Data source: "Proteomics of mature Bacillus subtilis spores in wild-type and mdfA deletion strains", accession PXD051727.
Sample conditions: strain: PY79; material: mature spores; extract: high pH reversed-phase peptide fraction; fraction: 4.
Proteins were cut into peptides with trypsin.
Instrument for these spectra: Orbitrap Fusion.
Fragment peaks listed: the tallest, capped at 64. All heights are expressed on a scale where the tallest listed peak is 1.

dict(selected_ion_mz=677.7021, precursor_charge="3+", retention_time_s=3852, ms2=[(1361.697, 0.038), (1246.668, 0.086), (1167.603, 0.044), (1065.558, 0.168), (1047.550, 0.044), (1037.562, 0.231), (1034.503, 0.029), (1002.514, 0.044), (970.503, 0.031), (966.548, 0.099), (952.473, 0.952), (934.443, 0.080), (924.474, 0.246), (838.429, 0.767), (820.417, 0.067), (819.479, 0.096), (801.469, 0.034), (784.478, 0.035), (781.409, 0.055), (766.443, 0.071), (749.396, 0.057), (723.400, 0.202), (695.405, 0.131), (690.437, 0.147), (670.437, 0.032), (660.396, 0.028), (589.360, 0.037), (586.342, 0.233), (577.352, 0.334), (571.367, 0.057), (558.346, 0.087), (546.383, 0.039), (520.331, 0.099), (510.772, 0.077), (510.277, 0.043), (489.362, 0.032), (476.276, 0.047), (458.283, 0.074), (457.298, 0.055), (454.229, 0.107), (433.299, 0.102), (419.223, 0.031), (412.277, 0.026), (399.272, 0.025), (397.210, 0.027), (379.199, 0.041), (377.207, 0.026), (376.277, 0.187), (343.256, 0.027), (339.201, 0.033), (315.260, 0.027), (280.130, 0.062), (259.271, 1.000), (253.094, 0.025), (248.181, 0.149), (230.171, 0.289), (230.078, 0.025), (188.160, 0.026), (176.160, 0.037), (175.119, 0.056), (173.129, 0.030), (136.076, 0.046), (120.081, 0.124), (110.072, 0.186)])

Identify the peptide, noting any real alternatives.
(tmt)-LNEHDNIFEIGSGK(tmt) (high)

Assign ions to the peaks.
110.072 immonium H, 120.081 immonium F, 230.078 internal-DN, 230.171 tag ion, 253.094 internal-HD, 315.260 a1, 343.256 b1, 376.277 y1, 433.299 y2, 457.298 b2, 520.331 y3, 558.346 a3, 577.352 y4, 586.342 b3, 690.437 y5, 695.405 a4, 723.400 b4, 801.469 y6-H2O, 819.479 y6, 820.417 b5-H2O, 838.429 b5, 924.474 a6, 952.473 b6, 966.548 y7, 1037.562 a7, 1047.550 b7-H2O, 1065.558 b7

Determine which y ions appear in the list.
y1, y2, y3, y4, y5, y6 and y7.

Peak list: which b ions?
b1, b2, b3, b4, b5, b6 and b7.

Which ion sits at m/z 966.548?
m/z 966.548 is y7: the last 7 residues (FEIGSGK), charge 1+.